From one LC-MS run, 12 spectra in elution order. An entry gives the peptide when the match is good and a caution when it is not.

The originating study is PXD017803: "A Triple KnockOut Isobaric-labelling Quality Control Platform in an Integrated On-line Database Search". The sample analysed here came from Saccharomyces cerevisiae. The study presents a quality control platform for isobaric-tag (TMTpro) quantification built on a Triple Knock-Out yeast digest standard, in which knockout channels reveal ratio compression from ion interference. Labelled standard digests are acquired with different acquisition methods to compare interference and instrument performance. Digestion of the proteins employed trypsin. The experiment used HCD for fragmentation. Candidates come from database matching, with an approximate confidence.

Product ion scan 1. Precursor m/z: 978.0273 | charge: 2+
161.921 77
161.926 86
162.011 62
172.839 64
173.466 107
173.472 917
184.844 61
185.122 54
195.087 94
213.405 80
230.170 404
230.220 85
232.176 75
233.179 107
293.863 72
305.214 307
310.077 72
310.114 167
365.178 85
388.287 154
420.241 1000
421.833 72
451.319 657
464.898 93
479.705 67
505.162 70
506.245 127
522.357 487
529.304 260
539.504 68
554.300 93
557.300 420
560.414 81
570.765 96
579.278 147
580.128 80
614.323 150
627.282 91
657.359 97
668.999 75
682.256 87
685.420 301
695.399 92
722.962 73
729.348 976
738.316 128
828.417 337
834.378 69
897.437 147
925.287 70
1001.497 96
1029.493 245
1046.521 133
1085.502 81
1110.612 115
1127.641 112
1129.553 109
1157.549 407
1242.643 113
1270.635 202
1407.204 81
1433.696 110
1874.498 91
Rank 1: (+304.21)-DHGDVSNQLYAK(+304.21) (near certain)
Fragment annotation:
mz,ion
195.087,internal-HG
305.214,whole tag
310.114,internal-HGD
420.241,b1+
451.319,y1+
506.245,b7-H2O++
522.357,y2+
529.304,a2+
557.300,b2+
570.765,b8-NH3++
579.278,b8++
614.323,b3+
685.420,y3+
729.348,b4+
828.417,b5+
897.437,b6-H2O+
1001.497,a7+
1029.493,b7+
1110.612,y7-NH3+
1127.641,y7+
1129.553,a8+
1157.549,b8+
1242.643,a9+
1270.635,b9+
1433.696,b10+

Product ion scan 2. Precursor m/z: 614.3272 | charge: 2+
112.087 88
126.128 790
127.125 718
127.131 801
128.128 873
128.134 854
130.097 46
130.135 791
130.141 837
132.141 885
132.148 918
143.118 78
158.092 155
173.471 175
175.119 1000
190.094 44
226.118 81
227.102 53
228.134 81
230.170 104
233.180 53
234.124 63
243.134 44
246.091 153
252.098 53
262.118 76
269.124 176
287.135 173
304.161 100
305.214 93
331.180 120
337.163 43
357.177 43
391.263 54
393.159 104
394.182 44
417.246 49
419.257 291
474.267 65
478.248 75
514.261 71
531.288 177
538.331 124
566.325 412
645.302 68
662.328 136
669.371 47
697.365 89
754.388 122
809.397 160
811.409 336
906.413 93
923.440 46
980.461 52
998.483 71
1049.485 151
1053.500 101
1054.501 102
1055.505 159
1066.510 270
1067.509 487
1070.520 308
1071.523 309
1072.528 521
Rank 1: (+304.21)-NFMGGIER (near certain)
Fragment annotation:
mz,ion
112.087,imm R-NH3
158.092,y1-NH3+
175.119,y1+
228.134,internal-GGI
246.091,internal-MGG
287.135,y2-NH3+
304.161,y2+
305.214,whole tag
357.177,internal-GGIE
391.263,a1+
393.159,internal-FMGG
417.246,y3+
419.257,b1+
474.267,y4+
514.261,y5-NH3+
531.288,y5+
538.331,a2+
566.325,b2+
645.302,y6-NH3+
662.328,y6+
669.371,a3+
697.365,b3+
754.388,b4+
809.397,y7+
811.409,b5+

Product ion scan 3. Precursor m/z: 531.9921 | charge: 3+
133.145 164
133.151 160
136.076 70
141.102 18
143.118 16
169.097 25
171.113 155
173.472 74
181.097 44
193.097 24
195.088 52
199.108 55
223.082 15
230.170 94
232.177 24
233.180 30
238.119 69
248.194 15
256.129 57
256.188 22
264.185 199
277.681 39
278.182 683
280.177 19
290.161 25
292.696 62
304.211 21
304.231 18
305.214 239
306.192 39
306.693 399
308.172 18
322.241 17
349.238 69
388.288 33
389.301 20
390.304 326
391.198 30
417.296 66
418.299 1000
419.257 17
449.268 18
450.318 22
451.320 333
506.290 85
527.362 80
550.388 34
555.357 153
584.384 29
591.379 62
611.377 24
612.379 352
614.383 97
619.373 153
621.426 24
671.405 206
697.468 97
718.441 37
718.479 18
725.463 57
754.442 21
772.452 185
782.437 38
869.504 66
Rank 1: (+304.21)-LHGLPTGYK(+304.21) (near certain)
Fragment annotation:
mz,ion
136.076,imm Y
143.118,internal-GL-CO
171.113,internal-GL
181.097,internal-PT-H2O
195.088,internal-HG
199.108,internal-PT
238.119,internal-PTG-H2O
256.129,internal-PTG
278.182,b2++
305.214,whole tag
306.693,b3++
308.172,internal-HGL
390.304,a1+
418.299,b1+
451.320,y1+
527.362,a2+
555.357,b2+
584.384,a3+
612.379,b3+
614.383,y2+
671.405,y3+
697.468,a4+
725.463,b4+
754.442,y4-H2O+
772.452,y4+
869.504,y5+

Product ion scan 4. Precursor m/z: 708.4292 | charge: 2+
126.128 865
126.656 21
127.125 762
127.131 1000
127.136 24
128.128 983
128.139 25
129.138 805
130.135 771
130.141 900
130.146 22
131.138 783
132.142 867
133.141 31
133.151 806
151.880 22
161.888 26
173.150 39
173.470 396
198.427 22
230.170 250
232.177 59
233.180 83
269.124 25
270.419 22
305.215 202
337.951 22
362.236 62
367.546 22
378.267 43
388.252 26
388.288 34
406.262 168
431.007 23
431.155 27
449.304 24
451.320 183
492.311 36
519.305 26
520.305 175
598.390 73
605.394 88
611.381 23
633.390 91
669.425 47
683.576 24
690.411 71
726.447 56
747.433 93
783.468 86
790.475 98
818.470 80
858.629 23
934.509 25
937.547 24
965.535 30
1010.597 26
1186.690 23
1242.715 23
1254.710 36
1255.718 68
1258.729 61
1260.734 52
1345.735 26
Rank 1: (+304.21)-TNLGGAFK(+304.21) (very likely)
Fragment annotation:
mz,ion
305.215,whole tag
378.267,a1+
406.262,b1+
451.320,y1+
492.311,a2+
520.305,b2+
598.390,y2+
605.394,a3+
633.390,b3+
669.425,y3+
690.411,b4+
726.447,y4+
747.433,b5+
783.468,y5+
790.475,a6+
818.470,b6+
937.547,a7+
965.535,b7+
1010.597,y7+

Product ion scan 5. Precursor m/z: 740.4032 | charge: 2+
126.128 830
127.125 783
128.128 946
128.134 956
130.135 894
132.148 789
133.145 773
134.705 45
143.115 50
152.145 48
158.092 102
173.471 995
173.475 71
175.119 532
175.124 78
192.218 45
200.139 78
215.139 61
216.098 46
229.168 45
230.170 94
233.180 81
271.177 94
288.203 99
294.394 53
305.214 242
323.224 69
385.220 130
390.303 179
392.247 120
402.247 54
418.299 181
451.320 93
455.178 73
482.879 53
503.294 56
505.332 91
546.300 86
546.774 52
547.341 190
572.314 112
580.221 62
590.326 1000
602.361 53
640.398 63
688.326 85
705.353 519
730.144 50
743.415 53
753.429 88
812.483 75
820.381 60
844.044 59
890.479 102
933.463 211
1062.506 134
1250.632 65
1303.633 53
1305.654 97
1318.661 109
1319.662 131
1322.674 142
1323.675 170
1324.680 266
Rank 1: (+304.21)-IEIDDSTNLR (near certain)
Fragment annotation:
mz,ion
158.092,y1-NH3+
175.119,y1+
271.177,y2-NH3+
288.203,y2+
305.214,whole tag
385.220,y3-NH3+
390.303,a1+
402.247,y3+
418.299,b1+
503.294,y4+
547.341,b2+
572.314,y5-H2O+
590.326,y5+
688.326,y6-NH3+
705.353,y6+
820.381,y7+
890.479,b5+
933.463,y8+
1062.506,y9+

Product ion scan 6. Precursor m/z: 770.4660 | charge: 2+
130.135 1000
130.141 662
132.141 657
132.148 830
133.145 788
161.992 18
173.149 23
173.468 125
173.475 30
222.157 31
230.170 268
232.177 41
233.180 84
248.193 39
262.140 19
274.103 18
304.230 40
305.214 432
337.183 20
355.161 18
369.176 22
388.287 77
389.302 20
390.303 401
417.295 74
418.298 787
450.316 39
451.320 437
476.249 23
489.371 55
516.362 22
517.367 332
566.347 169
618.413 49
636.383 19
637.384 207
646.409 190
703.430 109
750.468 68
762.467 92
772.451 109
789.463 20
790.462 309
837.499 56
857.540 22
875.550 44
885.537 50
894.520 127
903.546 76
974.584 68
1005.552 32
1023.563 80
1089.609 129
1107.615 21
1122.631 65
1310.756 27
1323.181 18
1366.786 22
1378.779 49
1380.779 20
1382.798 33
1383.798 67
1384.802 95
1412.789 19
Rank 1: (+304.21)-LVEGSIADK(+304.21) (near certain)
Fragment annotation:
mz,ion
274.103,internal-EGS
305.214,whole tag
390.303,a1+
418.298,b1+
451.320,y1+
489.371,a2+
517.367,b2+
566.347,y2+
618.413,a3+
637.384,y3+
646.409,b3+
703.430,b4+
750.468,y4+
762.467,a5+
772.451,b5-H2O+
790.462,b5+
837.499,y5+
875.550,a6+
885.537,b6-H2O+
894.520,y6+
903.546,b6+
974.584,b7+
1005.552,y7-H2O+
1023.563,y7+
1089.609,b8+
1122.631,y8+

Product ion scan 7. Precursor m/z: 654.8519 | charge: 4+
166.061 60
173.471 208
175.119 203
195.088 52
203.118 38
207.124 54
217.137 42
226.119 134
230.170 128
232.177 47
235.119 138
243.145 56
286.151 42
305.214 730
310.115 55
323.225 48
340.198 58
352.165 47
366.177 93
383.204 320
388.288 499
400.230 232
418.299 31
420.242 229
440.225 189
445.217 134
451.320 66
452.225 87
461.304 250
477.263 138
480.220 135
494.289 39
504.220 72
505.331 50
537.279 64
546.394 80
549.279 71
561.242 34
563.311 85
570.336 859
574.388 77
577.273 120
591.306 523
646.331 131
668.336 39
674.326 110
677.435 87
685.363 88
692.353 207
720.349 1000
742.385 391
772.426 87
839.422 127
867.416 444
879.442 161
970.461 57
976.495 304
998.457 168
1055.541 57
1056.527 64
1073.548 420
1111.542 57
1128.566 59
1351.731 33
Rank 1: (+304.21)-DGNEFMLK(+304.21)PPHGDGLPQR (near certain)
Fragment annotation:
mz,ion
175.119,y1+
195.088,internal-HG
207.124,internal-PH-CO
226.119,internal-PQ
235.119,internal-PH
286.151,y2-NH3+
305.214,whole tag
310.115,internal-HGD
383.204,y3-NH3+
400.230,y3+
420.242,b1+
440.225,y8++
477.263,b2+
504.220,internal-PPHGD
537.279,y10++
546.394,internal-LK(+304.21)
561.242,internal-PPHGDG
563.311,a3+
570.336,y5+
577.273,internal-PHGDGL
591.306,b3+
668.336,y6-NH3+
677.435,internal-MLK(+304.21)
685.363,y6+
692.353,a4+
720.349,b4+
742.385,y7+
772.426,b8++
839.422,a5+
867.416,b5+
879.442,y8+
970.461,a6+
976.495,y9+
998.457,b6+
1055.541,y10-H2O+
1056.527,y10-NH3+
1073.548,y10+
1111.542,b7+

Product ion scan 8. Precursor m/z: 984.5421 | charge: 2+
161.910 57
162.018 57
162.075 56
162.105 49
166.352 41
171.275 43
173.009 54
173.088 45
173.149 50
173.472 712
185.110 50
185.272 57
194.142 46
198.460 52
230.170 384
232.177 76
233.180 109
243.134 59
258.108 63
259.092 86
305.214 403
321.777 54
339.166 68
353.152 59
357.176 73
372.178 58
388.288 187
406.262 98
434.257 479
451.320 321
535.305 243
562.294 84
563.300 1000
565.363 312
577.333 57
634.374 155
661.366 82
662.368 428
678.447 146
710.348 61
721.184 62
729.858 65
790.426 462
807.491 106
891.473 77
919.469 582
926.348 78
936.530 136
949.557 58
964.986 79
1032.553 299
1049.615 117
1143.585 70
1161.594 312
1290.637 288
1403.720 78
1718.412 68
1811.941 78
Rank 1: (+304.21)-EEVQELEELNK(+304.21) (toss-up) / (+304.21)-EEVQEIEELNK(+304.21) (toss-up)
Fragment annotation for the leading candidate:
mz,ion
243.134,internal-EL
258.108,internal-QE
259.092,internal-EE
305.214,whole tag
339.166,internal-EVQ-H2O
357.176,internal-EVQ
372.178,internal-ELE
406.262,a1+
434.257,b1+
451.320,y1+
535.305,a2+
563.300,b2+
565.363,y2+
634.374,a3+
662.368,b3+
678.447,y3+
790.426,b4+
807.491,y4+
891.473,a5+
919.469,b5+
936.530,y5+
1032.553,b6+
1049.615,y6+
1143.585,b7-H2O+
1161.594,b7+
1290.637,b8+
1403.720,b9+

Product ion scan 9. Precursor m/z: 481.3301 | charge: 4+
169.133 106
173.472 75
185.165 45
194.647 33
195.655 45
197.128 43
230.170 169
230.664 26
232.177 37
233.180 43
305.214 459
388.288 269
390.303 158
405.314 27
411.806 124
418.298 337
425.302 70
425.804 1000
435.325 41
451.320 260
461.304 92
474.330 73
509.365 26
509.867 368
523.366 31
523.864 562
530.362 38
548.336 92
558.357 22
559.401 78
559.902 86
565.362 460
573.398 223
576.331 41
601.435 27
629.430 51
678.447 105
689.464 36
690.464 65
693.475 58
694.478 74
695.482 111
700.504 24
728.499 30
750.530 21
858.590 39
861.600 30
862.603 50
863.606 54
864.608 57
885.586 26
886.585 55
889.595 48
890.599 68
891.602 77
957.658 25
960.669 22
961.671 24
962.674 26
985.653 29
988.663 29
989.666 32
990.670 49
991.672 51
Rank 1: (+304.21)-IK(+304.21)PVVVINK(+304.21) (near certain)
Fragment annotation:
mz,ion
169.133,internal-PV-CO
197.128,internal-PV
305.214,whole tag
390.303,a1+
418.298,b1+
425.804,b2++
451.320,y1+
474.330,b3++
523.864,b4++
530.362,internal-K(+304.21)P
548.336,y2-NH3+
565.362,y2+
573.398,b5++
629.430,internal-K(+304.21)PV
678.447,y3+
728.499,internal-K(+304.21)PVV

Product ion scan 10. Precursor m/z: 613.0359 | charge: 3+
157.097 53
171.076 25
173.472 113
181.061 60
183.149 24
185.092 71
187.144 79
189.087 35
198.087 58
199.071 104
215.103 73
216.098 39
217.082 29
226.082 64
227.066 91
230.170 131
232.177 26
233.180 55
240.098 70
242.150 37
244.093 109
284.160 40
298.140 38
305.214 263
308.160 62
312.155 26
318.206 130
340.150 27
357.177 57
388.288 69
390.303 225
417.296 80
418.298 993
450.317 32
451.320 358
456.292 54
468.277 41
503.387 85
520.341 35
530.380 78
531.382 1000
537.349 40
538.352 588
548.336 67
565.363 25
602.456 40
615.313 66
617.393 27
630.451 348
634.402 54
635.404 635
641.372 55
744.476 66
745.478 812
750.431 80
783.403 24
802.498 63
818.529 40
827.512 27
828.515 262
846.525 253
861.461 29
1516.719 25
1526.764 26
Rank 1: (+304.21)-LIVDTLQDPSK(+304.21) (near certain)
Fragment annotation:
mz,ion
157.097,internal-PS-CO
185.092,internal-PS
189.087,internal-DT-CO
199.071,internal-DT-H2O
215.103,internal-VD
216.098,internal-QD-CO
217.082,internal-DT
242.150,internal-LQ
244.093,internal-QD
305.214,whole tag
318.206,y3++
357.177,internal-LQD
390.303,a1+
418.298,b1+
451.320,y1+
503.387,a2+
520.341,y2-H2O+
531.382,b2+
538.352,y2+
602.456,a3+
617.393,y3-H2O+
630.451,b3+
635.404,y3+
745.478,b4+
750.431,y4+
818.529,a5+
828.515,b5-H2O+
846.525,b5+
861.461,y5-NH3+

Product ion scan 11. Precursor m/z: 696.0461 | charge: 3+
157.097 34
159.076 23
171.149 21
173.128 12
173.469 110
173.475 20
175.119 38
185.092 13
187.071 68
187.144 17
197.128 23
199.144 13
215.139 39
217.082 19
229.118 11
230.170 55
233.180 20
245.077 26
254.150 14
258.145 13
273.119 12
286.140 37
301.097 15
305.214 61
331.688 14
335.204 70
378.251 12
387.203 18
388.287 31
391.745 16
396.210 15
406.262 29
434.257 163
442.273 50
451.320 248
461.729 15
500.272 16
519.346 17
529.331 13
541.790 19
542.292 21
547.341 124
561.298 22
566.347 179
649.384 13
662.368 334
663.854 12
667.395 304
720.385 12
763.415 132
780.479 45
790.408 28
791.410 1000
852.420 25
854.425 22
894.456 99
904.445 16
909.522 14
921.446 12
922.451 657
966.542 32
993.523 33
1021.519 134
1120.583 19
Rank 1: (+304.21)-ELDEMVVGEITDK(+304.21) (near certain)
Fragment annotation:
mz,ion
157.097,internal-VG
159.076,internal-GE-CO
171.149,internal-VV-CO
187.071,internal-GE
187.144,internal-IT-CO
197.128,internal-IT-H2O
199.144,internal-VV
215.139,internal-IT
217.082,internal-TD
229.118,internal-LD
245.077,internal-DE
286.140,internal-VGE
305.214,whole tag
387.203,internal-MVVG
406.262,a1+
434.257,b1+
451.320,y1+
519.346,a2+
529.331,b2-H2O+
547.341,b2+
566.347,y2+
649.384,y3-H2O+
662.368,b3+
667.395,y3+
763.415,a4+
780.479,y4+
791.410,b4+
894.456,a5+
904.445,b5-H2O+
909.522,y5+
922.451,b5+
966.542,y6+
993.523,a6+
1021.519,b6+
1120.583,b7+

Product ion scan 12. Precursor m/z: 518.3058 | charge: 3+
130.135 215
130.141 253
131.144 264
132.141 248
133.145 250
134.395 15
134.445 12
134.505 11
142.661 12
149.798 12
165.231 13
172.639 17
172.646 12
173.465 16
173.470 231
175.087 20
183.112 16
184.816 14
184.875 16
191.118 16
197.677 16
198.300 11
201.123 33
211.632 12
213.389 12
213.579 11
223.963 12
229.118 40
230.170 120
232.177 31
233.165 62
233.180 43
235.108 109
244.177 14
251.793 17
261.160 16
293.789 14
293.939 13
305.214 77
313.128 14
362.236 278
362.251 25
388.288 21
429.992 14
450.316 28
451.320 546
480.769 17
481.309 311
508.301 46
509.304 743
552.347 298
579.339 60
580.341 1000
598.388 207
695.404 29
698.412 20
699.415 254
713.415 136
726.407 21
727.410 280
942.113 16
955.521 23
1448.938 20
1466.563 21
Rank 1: (+304.21)-GFAFIDFK(+304.21) (near certain)
Fragment annotation:
mz,ion
201.123,internal-ID-CO
229.118,internal-ID
233.165,internal-FI-CO
261.160,internal-FI
305.214,whole tag
362.236,b1+
451.320,y1+
481.309,a2+
509.304,b2+
552.347,a3+
580.341,b3+
598.388,y2+
695.404,y3-H2O+
699.415,a4+
713.415,y3+
727.410,b4+
955.521,b6+